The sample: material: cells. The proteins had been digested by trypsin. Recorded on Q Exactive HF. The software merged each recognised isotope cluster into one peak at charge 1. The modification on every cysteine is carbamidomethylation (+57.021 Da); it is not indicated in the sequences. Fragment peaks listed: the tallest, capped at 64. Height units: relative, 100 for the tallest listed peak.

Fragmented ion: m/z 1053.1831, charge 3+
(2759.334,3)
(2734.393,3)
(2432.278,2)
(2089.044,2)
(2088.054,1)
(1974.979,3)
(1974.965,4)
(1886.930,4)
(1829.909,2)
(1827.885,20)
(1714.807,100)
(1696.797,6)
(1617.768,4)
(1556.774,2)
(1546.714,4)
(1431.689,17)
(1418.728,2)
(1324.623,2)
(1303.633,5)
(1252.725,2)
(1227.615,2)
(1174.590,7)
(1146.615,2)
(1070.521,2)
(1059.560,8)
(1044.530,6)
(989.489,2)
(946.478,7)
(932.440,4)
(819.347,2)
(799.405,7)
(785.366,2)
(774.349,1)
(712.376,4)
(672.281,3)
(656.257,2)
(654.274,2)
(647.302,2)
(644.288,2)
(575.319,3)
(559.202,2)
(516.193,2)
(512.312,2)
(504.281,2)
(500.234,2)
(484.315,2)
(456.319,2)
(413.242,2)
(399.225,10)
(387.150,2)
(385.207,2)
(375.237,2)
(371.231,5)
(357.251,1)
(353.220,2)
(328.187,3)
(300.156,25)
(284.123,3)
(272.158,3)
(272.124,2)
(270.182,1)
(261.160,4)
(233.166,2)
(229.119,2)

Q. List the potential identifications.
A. ADLVLGDDDGVLFLPADGAEDLFSHAESIR
Confidence: near certain, 99%

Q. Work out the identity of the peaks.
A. {"229.12": "internal DL", "233.17": "internal LF-CO", "261.16": "internal LF", "270.18": "internal VLG", "272.12": "internal DGV", "272.16": "a(3)", "284.12": "internal PAD", "300.16": "b(3)", "328.19": "internal DLV", "371.23": "a(4)", "375.24": "y(3)", "385.21": "internal VLGD", "387.15": "internal DDGV", "399.23": "b(4)", "484.32": "a(5)", "504.28": "y(4)", "512.31": "b(5)", "575.32": "y(5)", "712.38": "y(6)", "799.41": "y(7)", "946.48": "y(8)", "1044.53": "y(19)^2", "1059.56": "y(9)", "1174.59": "y(10)", "1303.63": "y(11)", "1431.69": "y(13)", "1546.71": "y(14)", "1617.77": "y(15)", "1696.80": "y(16)-H2O", "1714.81": "y(16)", "1827.89": "y(17)", "1974.97": "y(18)", "2088.05": "y(19)", "2089.04": "y(19)+i", "2759.33": "y(26)"}

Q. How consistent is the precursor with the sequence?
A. The mass error is +0.7 ppm, as the calculated m/z is 1053.1823.

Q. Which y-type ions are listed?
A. y3, y4, y5, y6, y7, y8, y9, y10, y11, y13, y14, y15, y16, y17, y18, y19 and y26.